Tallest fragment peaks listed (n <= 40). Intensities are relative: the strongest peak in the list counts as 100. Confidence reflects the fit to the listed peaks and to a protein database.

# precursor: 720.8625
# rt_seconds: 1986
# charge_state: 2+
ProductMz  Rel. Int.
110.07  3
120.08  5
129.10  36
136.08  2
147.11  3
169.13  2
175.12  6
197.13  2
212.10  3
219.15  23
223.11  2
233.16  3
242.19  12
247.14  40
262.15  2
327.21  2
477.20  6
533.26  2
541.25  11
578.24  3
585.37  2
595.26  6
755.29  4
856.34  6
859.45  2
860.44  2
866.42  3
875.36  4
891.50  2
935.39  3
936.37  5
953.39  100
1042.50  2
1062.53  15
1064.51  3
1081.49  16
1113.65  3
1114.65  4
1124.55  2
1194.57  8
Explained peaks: -
Proposed peptide: no confident match

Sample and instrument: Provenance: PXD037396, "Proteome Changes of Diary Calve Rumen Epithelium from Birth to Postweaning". The sample was prepared from Bos taurus. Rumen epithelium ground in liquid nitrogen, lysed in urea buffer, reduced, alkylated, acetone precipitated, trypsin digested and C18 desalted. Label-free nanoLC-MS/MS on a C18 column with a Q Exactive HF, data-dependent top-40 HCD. Experimental condition: strain: Holstein; material: rumen epithelium. Digest: trypsin. Acquisition: HCD on Q Exactive HF.